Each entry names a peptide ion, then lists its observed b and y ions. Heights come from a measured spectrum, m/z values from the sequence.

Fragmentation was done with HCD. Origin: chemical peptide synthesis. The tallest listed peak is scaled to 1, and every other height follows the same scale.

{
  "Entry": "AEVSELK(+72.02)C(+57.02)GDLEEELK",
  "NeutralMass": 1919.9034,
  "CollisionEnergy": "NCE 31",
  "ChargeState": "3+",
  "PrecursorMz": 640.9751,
  "mz": [147.113,201.087,260.197,300.155,380.708,387.187,389.239,415.219,516.230,518.282,523.745,546.747,629.314,647.325,702.322,703.348,760.409,766.843,767.869,829.430,875.436,925.440,932.457,989.461],
  "intensity": [0.432,1.000,0.219,0.154,0.035,0.167,0.101,0.038,0.094,0.178,0.055,0.054,0.244,0.389,0.013,0.017,0.135,0.059,0.043,0.103,0.095,0.055,0.377,0.377],
  "annotation": ["y1","b2","y2","b3","y6(2+)","b4","y3","b7(2+)","b5","y4","b9(2+)","y9(2+)","b6","y5","b12(2+)","y11(2+)","y6","b13(2+)","y12(2+)","b7","y7","y15(2+)","y8","b8"]
}

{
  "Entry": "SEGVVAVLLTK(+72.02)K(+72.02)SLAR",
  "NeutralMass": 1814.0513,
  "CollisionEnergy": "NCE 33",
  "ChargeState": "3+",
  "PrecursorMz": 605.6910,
  "mz": [175.119,217.082,246.156,274.103,323.698,359.240,373.172,423.756,446.272,472.240,474.280,530.822,543.277,642.346,646.388,755.430,846.504,868.514,947.552,1060.636,1173.720,1272.789,1343.826],
  "intensity": [0.215,0.301,0.178,0.314,0.019,0.116,0.142,0.085,0.462,0.036,0.159,0.038,0.149,0.165,0.658,0.080,0.489,0.019,1.000,0.495,0.220,0.057,0.034],
  "annotation": ["y1","b2","y2","b3","y5(2+)","y3","b4","y6(2+)","y4","b5","y7(2+)","y8(2+)","b6","b7","y5","b8","y6","b9","y7","y8","y9","y10","y11"]
}

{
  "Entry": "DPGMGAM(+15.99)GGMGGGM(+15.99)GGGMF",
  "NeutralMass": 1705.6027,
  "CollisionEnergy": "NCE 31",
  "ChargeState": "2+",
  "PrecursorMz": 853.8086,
  "mz": [166.086,213.087,270.108,297.127,401.149,411.170,458.170,529.208,615.227,672.248,676.243,733.264,786.291,790.286,921.326,978.348,1031.374,1035.369,1092.391,1239.426,1410.490],
  "intensity": [0.133,1.000,0.260,0.215,0.052,0.008,0.071,0.079,0.074,0.032,0.109,0.051,0.059,0.098,0.113,0.038,0.013,0.092,0.165,0.015,0.029],
  "annotation": ["y1","b2","b3","y2","b4","y4","b5","b6","y6","y7","b7","b8","y9","b9","b10","b11","y12","b12","b13","b14","b17"]
}

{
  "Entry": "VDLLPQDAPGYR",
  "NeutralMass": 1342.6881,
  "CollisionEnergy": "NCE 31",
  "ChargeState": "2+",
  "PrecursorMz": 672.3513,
  "mz": [175.119,215.103,328.187,338.182,441.271,452.220,492.257,563.294,565.304,678.321,781.409,806.379,903.432,1016.516,1129.600,1169.584],
  "intensity": [0.570,0.318,0.505,0.038,0.085,0.335,0.141,0.185,0.056,0.135,0.039,0.078,1.000,0.088,0.053,0.011],
  "annotation": ["y1","b2","b3","y2","b4","y8(2+)","y4","y5","y10(2+)","y6","b7","y7","y8","y9","y10","b11"]
}

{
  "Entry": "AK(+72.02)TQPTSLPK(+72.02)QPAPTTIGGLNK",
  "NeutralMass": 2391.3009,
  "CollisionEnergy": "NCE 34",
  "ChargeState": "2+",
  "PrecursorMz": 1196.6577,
  "mz": [261.156,272.160,373.208,431.261,488.283,501.267,601.367,702.414,900.515,971.552,1068.605,1196.652,1196.663,1396.779,1493.832,1606.916,1892.049],
  "intensity": [0.057,0.462,0.207,0.073,0.316,0.061,0.084,0.058,0.585,0.065,0.973,0.349,0.349,0.049,1.000,0.062,0.135],
  "annotation": ["y2","b2","b3","y4","y5","b4","y6","y7","y9","y10","y11","b10","y12","y13","y14","y15","y18"]
}

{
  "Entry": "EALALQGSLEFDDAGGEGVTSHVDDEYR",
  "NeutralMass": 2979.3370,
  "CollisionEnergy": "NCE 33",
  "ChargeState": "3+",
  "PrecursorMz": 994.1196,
  "mz": [175.119,201.087,314.171,338.182,385.208,467.225,498.292,561.247,582.252,639.291,697.279,760.834,796.347,796.353,853.866,911.380,933.406,984.914,1020.438,1049.435,1105.977,1121.486,1149.493,1178.004,1220.554,1277.576,1298.575,1406.618,1463.640,1517.712,1520.661,1591.698,1706.725,1821.752,1968.821],
  "intensity": [0.439,0.820,1.000,0.449,0.700,0.398,0.153,0.063,0.511,0.183,0.509,0.171,0.808,0.808,0.222,0.076,0.419,0.284,0.537,0.205,0.155,0.805,0.162,0.504,0.111,0.619,0.102,0.138,0.196,0.320,0.595,0.188,0.214,0.146,0.076],
  "annotation": ["y1","b2","b3","y2","b4","y3","b5","y9(2+)","y4","y11(2+)","y5","y14(2+)","y6","y15(2+)","y16(2+)","y17(2+)","y7","y18(2+)","y8","y19(2+)","y20(2+)","y9","y21(2+)","y22(2+)","y10","y11","y24(2+)","y12","y13","b15","y14","y15","y16","y17","y18"]
}

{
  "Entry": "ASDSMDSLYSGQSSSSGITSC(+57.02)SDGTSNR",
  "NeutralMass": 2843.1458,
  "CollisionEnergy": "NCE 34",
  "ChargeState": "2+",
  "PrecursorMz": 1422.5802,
  "mz": [175.119,361.135,376.194,534.263,736.322,807.319,896.353,983.385,1084.432,1254.538,1341.570,1515.634,1602.666],
  "intensity": [0.142,0.148,0.130,1.000,0.145,0.142,0.193,0.469,0.669,0.286,0.221,0.154,0.266],
  "annotation": ["y1","b4","y3","y5","y7","b8","y8","y9","y10","y12","y13","y15","y16"]
}